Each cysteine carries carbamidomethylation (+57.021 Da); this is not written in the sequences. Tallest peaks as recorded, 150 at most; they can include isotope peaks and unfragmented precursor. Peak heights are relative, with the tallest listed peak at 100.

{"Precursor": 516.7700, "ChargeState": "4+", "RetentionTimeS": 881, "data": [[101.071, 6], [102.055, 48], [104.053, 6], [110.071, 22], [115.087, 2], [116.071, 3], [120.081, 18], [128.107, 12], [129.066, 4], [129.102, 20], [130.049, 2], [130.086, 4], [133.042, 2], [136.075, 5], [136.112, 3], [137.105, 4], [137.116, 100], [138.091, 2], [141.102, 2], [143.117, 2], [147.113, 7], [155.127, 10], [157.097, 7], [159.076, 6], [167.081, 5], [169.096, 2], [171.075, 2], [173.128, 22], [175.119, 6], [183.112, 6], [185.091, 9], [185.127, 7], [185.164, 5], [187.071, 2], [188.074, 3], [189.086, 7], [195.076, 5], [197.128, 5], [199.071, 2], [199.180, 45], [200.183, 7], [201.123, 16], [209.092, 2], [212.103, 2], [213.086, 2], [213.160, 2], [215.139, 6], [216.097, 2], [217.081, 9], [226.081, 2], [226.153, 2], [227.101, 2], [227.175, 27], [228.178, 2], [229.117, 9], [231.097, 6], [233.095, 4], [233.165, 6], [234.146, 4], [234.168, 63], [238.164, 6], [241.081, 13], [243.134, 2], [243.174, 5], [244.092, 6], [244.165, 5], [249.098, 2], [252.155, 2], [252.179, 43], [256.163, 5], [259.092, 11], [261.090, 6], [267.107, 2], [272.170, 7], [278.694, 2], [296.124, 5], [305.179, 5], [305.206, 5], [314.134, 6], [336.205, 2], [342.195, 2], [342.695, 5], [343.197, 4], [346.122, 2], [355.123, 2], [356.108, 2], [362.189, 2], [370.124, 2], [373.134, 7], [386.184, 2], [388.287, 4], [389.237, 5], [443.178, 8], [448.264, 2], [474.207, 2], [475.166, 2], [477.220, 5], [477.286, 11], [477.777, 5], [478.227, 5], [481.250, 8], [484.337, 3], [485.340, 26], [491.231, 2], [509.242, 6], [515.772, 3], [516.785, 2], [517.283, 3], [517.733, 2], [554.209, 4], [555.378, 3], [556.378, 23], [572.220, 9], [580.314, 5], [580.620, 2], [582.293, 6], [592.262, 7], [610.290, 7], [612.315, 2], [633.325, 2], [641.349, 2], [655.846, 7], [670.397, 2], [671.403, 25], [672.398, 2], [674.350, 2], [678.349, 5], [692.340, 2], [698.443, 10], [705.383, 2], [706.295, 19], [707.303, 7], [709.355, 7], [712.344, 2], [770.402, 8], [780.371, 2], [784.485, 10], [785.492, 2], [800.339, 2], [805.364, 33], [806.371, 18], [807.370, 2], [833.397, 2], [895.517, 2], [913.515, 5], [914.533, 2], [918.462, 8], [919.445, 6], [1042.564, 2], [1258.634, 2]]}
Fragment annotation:
137.116,y1-H2O
234.168,y2-H2O
102.055,E immonium
252.179,y2
485.340,y4
671.403,y6
556.378,y5
173.128,a2
201.123,b2
155.127,y1
784.485,y7
572.220,int. PSEEE
481.250,int. TK[Label:13C(6)15N(2)]NE
443.178,int. EEPS
373.134,int. NEE
709.355,b6
509.242,int. K[Label:13C(6)15N(2)]NEE
314.134,int. EPS
183.112,b2-H2O
305.206,int. APK[Label:13C(6)15N(2)]
243.174,y4^2+
296.124,int. EPS-H2O
678.349,y12^2+
305.179,y8^3+
913.515,y8
580.314,b5
388.287,y3
336.205,y6^2+
475.166,int. SEEE
1042.564,y9
692.340,b6-NH3
448.264,y8-H2O^2+
355.123,int. NEE-H2O
346.122,int. SEE
278.694,y5^2+
895.517,y8-H2O
785.492,y7 isotope
1258.634,y11
Peptide call: VTK[Label:13C(6)15N(2)]NEEPSEEEIDAPK[Label:13C(6)15N(2)]PK[Label:13C(6)15N(2)]
Match confidence: firm, 99%
Mods: a heavy SILAC label on K3, a heavy SILAC label on K16 and a heavy SILAC label on K18; Formula: C69[13C]18H142N16[15N]6O34; Calculated monoisotopic mass: 2063.0485 Da; Mass error: +1.2 ppm; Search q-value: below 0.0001; Organism: Homo sapiens; Order taken from the database: V1-T2, K3-E5, S8-E9

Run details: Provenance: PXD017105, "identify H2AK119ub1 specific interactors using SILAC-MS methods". Sample origin: Homo sapiens. Conditions of this sample: strain: HEK293T; material: nuclear extract pull-down; extract: mononucleosome pull-down, in-gel digest; bait: H2AK119ub1 mononucleosome and unmodified H2A mononucleosome mixed. Protein digestion was performed with trypsin. Recorded with HCD fragmentation (instrument: Q Exactive).